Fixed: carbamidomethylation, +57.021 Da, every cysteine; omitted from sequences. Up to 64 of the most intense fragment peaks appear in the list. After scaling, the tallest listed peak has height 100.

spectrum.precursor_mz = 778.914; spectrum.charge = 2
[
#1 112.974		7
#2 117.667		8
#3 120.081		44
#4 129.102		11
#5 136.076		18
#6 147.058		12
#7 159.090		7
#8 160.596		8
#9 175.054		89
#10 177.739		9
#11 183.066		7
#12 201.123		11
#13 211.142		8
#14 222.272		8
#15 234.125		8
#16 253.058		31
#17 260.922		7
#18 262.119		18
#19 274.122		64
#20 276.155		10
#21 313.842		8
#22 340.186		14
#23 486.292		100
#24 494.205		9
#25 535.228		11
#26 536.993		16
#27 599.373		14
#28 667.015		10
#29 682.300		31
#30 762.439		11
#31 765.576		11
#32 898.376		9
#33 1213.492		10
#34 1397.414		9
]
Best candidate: [Carbamyl]-MVFNFLYLPIEK [90%]
Bonds covered: 8 of 11
Protein match: C2 domain-containing protein (NEMVEDRAFT_v1g98802, A7RZG6)
Location: 1659-1670
Annotated peaks:
imm F	120.081
y1-18	129.102
imm Y	136.076
a1	147.058
b1	175.054
internal LP	211.142
internal FN-28	234.125
internal FN	262.119
b2	274.122
y2	276.155
internal PIE	340.186
y4	486.292
b4	535.228
y5	599.373
b5	682.300
y6	762.439

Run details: The sample was taken from Nematostella vectensis. Proteolysis: trypsin. Spectra from Q Exactive, fragmentation method HCD.